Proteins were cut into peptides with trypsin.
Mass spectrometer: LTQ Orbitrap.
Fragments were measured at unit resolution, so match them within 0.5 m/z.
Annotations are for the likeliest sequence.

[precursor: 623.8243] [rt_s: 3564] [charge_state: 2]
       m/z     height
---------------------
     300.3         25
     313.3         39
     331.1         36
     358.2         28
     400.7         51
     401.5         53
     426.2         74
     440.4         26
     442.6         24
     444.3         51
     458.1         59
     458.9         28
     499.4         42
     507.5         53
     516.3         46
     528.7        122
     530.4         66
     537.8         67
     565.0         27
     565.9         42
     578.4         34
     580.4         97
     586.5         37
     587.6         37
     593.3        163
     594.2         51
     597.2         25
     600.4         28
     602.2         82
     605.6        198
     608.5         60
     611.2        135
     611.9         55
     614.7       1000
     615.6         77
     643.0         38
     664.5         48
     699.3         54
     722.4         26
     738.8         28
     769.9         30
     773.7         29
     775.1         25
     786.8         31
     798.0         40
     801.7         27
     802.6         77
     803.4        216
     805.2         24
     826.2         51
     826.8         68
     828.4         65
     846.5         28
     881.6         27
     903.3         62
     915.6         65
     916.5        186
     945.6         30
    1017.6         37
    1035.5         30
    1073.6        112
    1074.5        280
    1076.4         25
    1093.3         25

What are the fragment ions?
300.3 (y_2+), 530.4 (y_4+), 803.4 (y_6+), 916.5 (y_7+), 1017.6 (y_8+), 1074.5 (y_9+), 331.1 (b_4+), 444.3 (b_5+), 846.5 (b_8+), 426.2 (b_5-H2O+), 699.3 (b_7-H2O+), 828.4 (b_8-H2O+), 614.7 (p-H2O++)

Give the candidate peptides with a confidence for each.
TAGTIC[Carbamidomethyl]LETFK[Label:13C(6)]
Probability correct: 0.99

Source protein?
Eukaryotic peptide chain release factor GTP-binding subunit ERF3B (Gspt2, Q149F3), residues 592 to 602 (other genes whose proteins hold it: 1).

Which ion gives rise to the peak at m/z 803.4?
m/z 803.4 is labelled y_6+, which refers to the last 6 residues (CLETFK), charge 1+.